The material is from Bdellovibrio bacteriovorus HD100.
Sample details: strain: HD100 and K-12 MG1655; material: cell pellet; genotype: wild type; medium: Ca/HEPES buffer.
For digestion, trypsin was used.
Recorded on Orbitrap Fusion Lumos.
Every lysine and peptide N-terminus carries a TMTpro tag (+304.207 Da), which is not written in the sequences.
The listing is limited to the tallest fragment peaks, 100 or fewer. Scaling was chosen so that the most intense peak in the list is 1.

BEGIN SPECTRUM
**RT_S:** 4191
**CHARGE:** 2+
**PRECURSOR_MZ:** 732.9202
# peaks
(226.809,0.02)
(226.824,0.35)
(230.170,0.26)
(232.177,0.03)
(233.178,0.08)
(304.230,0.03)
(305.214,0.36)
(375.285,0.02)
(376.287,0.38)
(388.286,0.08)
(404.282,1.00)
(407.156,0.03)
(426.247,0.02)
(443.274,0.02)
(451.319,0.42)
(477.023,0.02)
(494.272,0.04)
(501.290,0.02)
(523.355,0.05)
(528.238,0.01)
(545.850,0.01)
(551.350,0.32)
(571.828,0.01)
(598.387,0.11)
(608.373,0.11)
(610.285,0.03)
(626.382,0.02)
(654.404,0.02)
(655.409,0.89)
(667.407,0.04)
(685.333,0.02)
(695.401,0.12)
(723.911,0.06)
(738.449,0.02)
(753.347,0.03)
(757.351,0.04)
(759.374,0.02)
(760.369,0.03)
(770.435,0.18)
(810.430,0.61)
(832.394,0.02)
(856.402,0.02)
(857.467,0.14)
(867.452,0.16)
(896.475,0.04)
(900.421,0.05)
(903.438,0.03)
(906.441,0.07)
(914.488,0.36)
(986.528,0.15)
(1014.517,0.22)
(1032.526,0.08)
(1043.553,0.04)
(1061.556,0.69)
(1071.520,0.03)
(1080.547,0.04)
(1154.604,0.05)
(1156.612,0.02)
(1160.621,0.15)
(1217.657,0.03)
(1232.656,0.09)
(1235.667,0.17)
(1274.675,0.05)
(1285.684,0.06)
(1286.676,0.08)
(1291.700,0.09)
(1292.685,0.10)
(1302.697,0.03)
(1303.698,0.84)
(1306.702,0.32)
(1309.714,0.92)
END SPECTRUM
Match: VFGSDGFK, 0.99
Mods: only the fixed ones; Chemical formula: C56[13C]14H107N11[15N]4O18; Calculated mass: 1463.8270 Da; Precursor mass error: -0.8 ppm; Intensity explained: 59%; Bond coverage: 7 of 7; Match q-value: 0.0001; Protein match: Phosphoglucosamine mutase (glmM, Q6MLS4); Position in protein: 120-127; Species: Bdellovibrio bacteriovorus; Neutral mass: 1463.826 Da; Order not fixed by the main ion series: none
Fragment annotation: 305.21 [tag ion] | 376.29 [a1] | 404.28 [b1] | 407.16 [int. FGSD] | 451.32 [y1] | 523.36 [a2] | 551.35 [b2] | 598.39 [y2] | 608.37 [b3] | 655.41 [y3] | 667.41 [a4] | 695.40 [b4] | 723.91 [precursor-H2O^2] | 770.44 [y4] | 810.43 [b5] | 857.47 [y5] | 867.45 [b6] | 896.48 [y6-H2O] | 914.49 [y6] | 986.53 [a7] | 1014.52 [b7] | 1043.55 [y7-H2O] | 1061.56 [y7]